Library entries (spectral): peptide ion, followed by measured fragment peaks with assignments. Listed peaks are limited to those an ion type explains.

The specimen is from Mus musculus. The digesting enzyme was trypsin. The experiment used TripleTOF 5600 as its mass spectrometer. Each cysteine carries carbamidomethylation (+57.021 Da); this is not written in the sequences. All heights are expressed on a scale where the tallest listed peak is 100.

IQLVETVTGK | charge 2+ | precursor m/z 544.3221
204.130	14	y2
225.121	19	b2-NH3
242.149	100	b2
305.179	46	y3
355.237	30	b3
404.249	22	y4
443.248	11	int(LVET)
487.777	14	y9++
505.299	14	y5
634.345	51	y6
733.400	41	y7
846.484	79	y8
956.547	28	y9-H2O
974.537	14	y9
Confidence in the match: very strong, 99%

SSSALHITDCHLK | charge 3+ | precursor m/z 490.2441
110.074	60	Imm-H
147.078	24	a2
157.063	8	b2-H2O
175.074	20	b2
223.157	23	int(LH-CO)
244.095	6	b3-H2O
251.152	24	int(LH)
260.196	7	y2
322.189	7	int(ALH)
397.259	5	y3
467.225	7	int(HITD)
557.294	12	y4
672.318	6	y5
691.336	10	y12++
773.359	31	y6
886.438	30	y7
1023.507	23	y8
1136.582	9	y9
1207.618	13	y10
1276.653	10	y11-H2O
1294.656	100	y11
1468.727	62	precursor
Confidence in the match: very strong, 99%